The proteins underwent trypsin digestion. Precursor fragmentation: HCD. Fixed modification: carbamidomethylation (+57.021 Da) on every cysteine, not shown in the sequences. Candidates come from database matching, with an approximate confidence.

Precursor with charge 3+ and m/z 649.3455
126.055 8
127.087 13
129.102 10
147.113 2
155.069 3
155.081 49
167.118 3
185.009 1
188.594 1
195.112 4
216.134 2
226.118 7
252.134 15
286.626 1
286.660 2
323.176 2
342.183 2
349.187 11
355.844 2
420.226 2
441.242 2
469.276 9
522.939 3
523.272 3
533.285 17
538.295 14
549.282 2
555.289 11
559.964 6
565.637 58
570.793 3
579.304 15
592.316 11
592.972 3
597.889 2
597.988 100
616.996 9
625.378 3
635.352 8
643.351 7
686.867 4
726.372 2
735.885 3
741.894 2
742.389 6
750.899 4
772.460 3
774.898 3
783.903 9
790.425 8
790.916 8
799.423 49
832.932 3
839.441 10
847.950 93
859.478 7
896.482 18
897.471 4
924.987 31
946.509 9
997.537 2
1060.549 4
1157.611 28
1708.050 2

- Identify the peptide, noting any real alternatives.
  {"PGPPPQSKPNSSFRPPQK": 0.99}

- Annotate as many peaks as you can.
  127.09,a_2
129.10,y_1-H2O
147.11,y_1
155.08,b_2
167.12,int. PP-CO
195.11,int. PP
216.13,int. SK
226.12,int. PQ
252.13,b_3
349.19,b_4
420.23,int. PPPQ
441.24,int. PQSK
469.28,y_4
538.30,int. PPQSK
565.64,y_15+++
570.79,y_10-NH3++
579.30,y_10++
597.99,y_16+++
617.00,y_17+++
625.38,y_5
635.35,int. PPPQSK
643.35,y_11++
686.87,y_12++
741.89,y_13-H2O++
742.39,y_13-NH3++
750.90,y_13++
790.43,y_14-H2O++
790.92,y_14-NH3++
799.42,y_14++
839.44,y_15-NH3++
847.95,y_15++
859.48,y_7
896.48,y_16++
924.99,y_17++
946.51,y_8
1060.55,y_9
1157.61,y_10